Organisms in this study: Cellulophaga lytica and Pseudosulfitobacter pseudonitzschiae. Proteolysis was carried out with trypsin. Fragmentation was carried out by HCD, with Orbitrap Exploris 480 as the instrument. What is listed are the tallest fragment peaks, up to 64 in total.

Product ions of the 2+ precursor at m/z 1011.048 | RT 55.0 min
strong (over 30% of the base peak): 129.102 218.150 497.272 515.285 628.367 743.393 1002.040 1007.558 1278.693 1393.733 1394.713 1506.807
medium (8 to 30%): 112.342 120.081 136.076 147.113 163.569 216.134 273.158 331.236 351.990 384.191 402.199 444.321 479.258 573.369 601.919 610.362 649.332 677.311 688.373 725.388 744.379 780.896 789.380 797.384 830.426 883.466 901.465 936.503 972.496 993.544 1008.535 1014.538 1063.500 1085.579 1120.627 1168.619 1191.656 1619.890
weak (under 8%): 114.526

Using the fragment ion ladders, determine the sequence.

With m/z 1011.048 and charge 2+, the precursor has a neutral mass of 2020.081 Da.

y series from the C-terminal end, starting value H2O + H+ (19.018):
y1 147.113: +128.095 = K
y2 218.150: +71.037 = A
y3 331.236: +113.086 = L/I
y4 444.321: +113.085 = L/I
y5 573.369: +129.048 = E
y ion 936.503: +363.134 = residues left unassigned
y ion 1120.627: +184.124 = possibly A + L/I (order not shown)
y ion 1191.656: +71.029 = A
y ion 1278.693: +87.037 = S
y ion 1393.733: +115.040 = D
y ion 1506.807: +113.074 = L/I
y ion 1619.890: +113.083 = L/I
Taking the last y ion from MH+ leaves 401.20 = residues left unassigned

We read the b series from the N-terminus, starting from a proton (1.007):
b ion 402.199: +401.192 = residues left unassigned
b ion 515.285: +113.086 = L/I
b ion 628.367: +113.082 = L/I
b ion 743.393: +115.026 = D
b ion 830.426: +87.033 = S
b ion 901.465: +71.039 = A
b ion 1014.538: +113.073 = L/I
b ion 1085.579: +71.041 = A

Together the steps give [gap 401.192]LLDSALA[gap 363.134]ELLAK, with each open stretch written as its mass. I and L are not distinguished.

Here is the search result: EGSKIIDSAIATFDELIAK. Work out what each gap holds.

- EGSK: calculated 401.191, observed 401.192
- TFD: calculated 363.143, observed 363.134
Its calculated mass is 2020.073 Da, and the precursor gives 2020.081.

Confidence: 0.99
Fragment ions:
ion	m/z
imm. F	120.08
y1-H2O	129.10
y1	147.11
SK internal	216.13
y2	218.15
GSK internal	273.16
y3	331.24
b4-H2O	384.19
b4	402.20
y4	444.32
b5-H2O	497.27
b5	515.29
y5	573.37
b6-H2O	610.36
b6	628.37
b7-H2O	725.39
b7	743.39
b15++	789.38
b8	830.43
b9	901.47
y8	936.50
precursor-H2O++	1002.04
b10	1014.54
b11	1085.58
y10	1120.63
b12-H2O	1168.62
y11	1191.66
y12	1278.69
y13	1393.73
y14	1506.81
y15	1619.89